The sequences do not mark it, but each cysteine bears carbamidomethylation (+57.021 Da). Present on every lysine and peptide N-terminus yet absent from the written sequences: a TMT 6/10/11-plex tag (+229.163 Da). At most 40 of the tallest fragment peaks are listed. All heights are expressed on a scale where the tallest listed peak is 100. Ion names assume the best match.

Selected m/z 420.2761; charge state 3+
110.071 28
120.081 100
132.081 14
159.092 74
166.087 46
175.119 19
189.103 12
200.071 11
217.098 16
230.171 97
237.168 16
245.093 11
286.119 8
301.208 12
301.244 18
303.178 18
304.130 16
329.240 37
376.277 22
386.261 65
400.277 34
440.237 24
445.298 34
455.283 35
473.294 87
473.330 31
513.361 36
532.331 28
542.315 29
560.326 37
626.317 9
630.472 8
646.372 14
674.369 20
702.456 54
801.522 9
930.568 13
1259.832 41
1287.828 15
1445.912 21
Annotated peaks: y1 376.277 | y2 473.330 | y2^2+ 237.168 | b1 301.208 | b2 400.277 | b3 513.361 | whole tag 230.171
Potential peptides:
- AVIVSSPK, 90%
Matched intensity: 20%; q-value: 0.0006; Protein match: Zinc finger protein 638 (ZNF638, Q14966); Location: 1396-1403; Taxon: Homo sapiens

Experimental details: organism=Homo sapiens. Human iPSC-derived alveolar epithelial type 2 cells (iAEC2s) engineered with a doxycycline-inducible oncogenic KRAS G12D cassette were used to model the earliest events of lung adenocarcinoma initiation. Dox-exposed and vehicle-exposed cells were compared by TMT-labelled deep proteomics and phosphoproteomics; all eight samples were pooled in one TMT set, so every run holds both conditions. Conditions of this sample: strain: iPSC line with NKX2-1 GFP and SFTPC tdTomato reporters; material: iPSC-derived alveolar epithelial type 2 cells; genotype: doxycycline-inducible KRAS G12D in AAVS1; extract: whole proteome; tmt mix: doxycycline vs vehicle. Enzyme used for proteolysis: trypsin. The instrument in this experiment was Q Exactive HF-X. Note that fragments of known charge are reported as if singly charged.